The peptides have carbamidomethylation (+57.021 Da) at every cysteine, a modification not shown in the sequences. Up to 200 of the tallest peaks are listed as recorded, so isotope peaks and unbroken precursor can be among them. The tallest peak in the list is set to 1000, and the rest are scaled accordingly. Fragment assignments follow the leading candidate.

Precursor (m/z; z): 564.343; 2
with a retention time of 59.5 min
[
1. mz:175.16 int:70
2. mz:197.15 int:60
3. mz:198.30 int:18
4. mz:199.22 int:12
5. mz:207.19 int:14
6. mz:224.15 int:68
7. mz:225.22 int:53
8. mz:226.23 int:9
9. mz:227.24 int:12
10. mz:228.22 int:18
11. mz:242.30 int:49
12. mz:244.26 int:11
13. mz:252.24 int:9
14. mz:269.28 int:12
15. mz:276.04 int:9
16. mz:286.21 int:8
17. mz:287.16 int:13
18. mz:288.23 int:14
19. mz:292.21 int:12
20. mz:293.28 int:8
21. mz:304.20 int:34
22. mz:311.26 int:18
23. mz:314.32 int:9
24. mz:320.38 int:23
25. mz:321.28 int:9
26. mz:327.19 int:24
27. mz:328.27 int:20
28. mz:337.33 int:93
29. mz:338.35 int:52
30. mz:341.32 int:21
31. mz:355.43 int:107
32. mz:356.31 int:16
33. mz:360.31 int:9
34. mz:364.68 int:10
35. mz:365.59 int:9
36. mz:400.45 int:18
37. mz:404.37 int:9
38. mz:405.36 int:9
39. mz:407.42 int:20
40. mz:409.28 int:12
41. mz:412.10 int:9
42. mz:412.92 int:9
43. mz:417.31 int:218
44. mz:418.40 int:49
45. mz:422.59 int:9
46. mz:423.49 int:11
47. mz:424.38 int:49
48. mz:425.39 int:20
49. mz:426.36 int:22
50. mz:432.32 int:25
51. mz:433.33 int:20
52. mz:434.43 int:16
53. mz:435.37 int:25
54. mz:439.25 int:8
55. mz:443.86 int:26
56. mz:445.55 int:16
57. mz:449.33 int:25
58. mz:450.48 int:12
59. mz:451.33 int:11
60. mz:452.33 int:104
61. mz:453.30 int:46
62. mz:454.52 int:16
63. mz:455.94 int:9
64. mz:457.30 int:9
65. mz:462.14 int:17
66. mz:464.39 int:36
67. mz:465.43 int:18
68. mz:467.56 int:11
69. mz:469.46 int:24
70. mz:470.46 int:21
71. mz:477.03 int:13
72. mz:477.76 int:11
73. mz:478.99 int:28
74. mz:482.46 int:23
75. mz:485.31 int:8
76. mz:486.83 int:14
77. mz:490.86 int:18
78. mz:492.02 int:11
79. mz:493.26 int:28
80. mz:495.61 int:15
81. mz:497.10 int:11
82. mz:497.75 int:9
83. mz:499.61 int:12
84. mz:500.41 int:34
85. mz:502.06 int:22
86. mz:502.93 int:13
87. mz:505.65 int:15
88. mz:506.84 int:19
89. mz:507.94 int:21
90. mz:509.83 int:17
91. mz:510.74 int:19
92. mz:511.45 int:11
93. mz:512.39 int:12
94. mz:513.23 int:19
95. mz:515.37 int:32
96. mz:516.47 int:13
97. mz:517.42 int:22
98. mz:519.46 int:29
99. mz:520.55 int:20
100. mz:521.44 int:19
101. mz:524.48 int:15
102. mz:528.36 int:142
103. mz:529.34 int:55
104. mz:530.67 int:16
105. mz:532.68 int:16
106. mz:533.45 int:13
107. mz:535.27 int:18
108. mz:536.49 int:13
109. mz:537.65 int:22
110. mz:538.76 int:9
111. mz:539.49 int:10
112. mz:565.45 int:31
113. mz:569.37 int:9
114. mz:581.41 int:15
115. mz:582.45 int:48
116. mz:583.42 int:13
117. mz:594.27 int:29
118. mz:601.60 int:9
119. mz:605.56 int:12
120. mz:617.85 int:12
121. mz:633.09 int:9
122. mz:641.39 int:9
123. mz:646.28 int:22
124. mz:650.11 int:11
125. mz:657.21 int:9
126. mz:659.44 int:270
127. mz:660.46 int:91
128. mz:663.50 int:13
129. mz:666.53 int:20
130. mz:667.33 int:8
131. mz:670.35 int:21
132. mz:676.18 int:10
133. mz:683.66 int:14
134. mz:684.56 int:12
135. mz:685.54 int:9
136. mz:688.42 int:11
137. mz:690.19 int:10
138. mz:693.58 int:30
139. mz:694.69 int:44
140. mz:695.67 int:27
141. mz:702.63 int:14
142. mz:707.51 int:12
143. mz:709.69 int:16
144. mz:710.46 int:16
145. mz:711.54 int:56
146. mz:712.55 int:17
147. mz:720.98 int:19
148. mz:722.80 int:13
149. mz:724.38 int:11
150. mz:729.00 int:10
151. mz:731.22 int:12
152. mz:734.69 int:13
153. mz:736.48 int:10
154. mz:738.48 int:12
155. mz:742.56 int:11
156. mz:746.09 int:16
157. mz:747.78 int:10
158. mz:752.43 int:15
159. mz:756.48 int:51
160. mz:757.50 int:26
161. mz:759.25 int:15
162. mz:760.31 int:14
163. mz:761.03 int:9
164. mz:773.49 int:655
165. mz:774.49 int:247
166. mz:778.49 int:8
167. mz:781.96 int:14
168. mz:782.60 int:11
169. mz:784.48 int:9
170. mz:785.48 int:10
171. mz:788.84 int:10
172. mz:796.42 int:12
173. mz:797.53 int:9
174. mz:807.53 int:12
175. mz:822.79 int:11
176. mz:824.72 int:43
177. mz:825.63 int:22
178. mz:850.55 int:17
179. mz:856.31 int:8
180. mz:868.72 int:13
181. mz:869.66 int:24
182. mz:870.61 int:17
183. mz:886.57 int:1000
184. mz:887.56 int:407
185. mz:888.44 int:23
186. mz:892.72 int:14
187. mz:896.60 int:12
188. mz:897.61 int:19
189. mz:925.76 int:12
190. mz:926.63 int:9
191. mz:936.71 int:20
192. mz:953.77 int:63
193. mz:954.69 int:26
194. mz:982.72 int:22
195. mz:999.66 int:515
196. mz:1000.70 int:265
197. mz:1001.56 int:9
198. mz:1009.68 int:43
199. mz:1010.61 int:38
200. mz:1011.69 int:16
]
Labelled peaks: 175.16 (y1+) | 304.20 (y2+) | 417.31 (y3+) | 659.44 (y5+) | 773.49 (y6+) | 886.57 (y7+) | 999.66 (y8+) | 242.30 (b2+) | 355.43 (b3+) | 469.46 (b4+) | 582.45 (b5+) | 711.54 (b6+) | 824.72 (b7+) | 953.77 (b8+) | 528.36 (y4-H2O+) | 756.48 (y6-NH3+) | 982.72 (y8-NH3+) | 224.15 (b2-H2O+) | 337.33 (b3-H2O+) | 452.33 (b4-NH3+) | 693.58 (b6-H2O+) | 356.31 (b3+ isotope) | 418.40 (y3+ isotope) | 583.42 (b5+ isotope) | 660.46 (y5+ isotope) | 712.55 (b6+ isotope) | 757.50 (y6-NH3+ isotope) | 774.49 (y6+ isotope) | 825.63 (b7+ isotope) | 887.56 (y7+ isotope) | 954.69 (b8+ isotope) | 1000.70 (y8+ isotope)
Best match: KLINLEIER
Confidence in the match: 0.99
Modifications: none | Calculated monoisotopic mass: 1126.6710 Da | Matched intensity: 63% | Protein: Trigger factor (tig, Q601G9) | Residues: 308-316 | Residues the ladder does not order: none

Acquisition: The study covers Mesomycoplasma hyopneumoniae 232 and Mycoplasma feriruminatoris. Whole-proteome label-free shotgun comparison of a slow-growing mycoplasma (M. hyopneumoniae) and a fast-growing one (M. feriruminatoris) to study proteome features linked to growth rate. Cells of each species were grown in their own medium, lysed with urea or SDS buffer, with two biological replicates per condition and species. Experimental condition: strain: 232; material: cells; medium: Hayflick medium without glucose with 0.5% sodium pyruvate; time: 48 h growth. Digestion: trypsin. Setup: LTQ Orbitrap Velos, CID. MS2 resolution: low (0.5 m/z tolerance).